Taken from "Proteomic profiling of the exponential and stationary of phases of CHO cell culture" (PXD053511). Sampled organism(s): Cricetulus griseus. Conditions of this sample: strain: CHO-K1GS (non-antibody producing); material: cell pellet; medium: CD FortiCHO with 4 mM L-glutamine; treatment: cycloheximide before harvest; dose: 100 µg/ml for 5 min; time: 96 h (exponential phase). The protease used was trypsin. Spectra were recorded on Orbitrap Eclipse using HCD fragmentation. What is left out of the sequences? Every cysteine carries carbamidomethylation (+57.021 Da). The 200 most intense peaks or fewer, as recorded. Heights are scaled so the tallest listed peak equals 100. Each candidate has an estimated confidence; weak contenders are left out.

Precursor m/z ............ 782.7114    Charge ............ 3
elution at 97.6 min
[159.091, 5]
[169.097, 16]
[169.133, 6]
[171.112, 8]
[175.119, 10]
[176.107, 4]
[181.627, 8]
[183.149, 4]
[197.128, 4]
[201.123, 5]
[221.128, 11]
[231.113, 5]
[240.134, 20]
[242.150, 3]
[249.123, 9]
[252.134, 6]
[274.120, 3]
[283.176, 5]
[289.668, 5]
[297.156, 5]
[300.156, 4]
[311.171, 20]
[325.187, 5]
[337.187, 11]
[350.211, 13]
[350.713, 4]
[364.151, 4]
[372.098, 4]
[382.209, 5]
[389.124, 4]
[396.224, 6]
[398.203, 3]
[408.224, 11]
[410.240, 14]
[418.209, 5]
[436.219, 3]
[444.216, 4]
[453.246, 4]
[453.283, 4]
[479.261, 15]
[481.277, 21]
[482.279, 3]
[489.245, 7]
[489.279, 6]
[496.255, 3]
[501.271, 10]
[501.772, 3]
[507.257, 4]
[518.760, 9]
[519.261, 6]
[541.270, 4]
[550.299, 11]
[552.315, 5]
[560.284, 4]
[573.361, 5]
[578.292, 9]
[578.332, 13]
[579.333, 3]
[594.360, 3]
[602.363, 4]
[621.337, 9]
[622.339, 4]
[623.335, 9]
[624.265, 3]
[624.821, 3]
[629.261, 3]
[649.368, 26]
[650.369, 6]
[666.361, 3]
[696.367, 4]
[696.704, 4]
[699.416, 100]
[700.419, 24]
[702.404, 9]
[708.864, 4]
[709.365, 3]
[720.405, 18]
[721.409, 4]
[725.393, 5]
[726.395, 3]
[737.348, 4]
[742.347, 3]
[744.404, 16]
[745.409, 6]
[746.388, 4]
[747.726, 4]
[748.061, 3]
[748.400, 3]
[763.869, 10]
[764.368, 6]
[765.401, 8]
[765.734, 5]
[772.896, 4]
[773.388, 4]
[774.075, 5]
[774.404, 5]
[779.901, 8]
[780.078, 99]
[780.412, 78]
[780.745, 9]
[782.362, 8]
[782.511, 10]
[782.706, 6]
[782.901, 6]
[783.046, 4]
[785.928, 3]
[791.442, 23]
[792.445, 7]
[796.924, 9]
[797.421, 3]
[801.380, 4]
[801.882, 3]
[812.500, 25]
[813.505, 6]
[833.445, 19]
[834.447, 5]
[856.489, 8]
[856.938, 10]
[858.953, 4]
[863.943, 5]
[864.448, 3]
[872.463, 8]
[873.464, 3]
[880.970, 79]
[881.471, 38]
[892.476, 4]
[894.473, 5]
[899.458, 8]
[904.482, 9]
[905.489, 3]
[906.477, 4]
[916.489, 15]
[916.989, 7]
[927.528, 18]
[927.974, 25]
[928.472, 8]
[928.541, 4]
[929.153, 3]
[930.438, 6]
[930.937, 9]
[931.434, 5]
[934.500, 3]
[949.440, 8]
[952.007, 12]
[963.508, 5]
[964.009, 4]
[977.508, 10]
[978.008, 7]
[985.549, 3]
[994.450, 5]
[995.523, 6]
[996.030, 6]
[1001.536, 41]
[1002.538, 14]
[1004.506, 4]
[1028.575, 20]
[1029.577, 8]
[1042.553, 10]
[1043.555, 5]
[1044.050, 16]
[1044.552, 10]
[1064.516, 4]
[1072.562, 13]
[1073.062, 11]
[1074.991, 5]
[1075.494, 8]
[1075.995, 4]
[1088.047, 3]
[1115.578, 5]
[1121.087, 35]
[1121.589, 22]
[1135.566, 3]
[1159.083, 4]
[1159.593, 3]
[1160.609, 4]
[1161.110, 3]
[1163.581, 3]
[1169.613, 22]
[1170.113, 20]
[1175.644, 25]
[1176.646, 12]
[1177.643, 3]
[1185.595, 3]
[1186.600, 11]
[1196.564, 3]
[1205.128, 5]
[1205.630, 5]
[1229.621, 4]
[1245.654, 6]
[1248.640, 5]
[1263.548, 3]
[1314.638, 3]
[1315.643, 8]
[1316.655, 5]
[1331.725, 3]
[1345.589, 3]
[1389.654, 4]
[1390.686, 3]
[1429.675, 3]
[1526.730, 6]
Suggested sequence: GIEGSWVDICNNPAMEAEILK (strong, 90%)
Precursor mass error: +3.9 ppm | Explained intensity: 9% | Backbone bonds with an ion: 10 of 20 | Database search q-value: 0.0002
Peak identities: 159.091 is Imm-W; 171.112 is b2; 300.156 is b3; 408.224 is y7-H2O 2+; 501.271 is y9 2+; 501.772 is y9 2+ isotope; 573.361 is y5; 702.404 is y6; 782.706 is prec 3+; 783.046 is prec 3+ isotope; 833.445 is y7; 834.447 is y7 isotope; 904.482 is y8; 905.489 is y8 isotope; 1001.536 is y9; 1002.538 is y9 isotope; 1115.578 is y10; 1229.621 is y11; 1345.589 is b12; 1389.654 is y12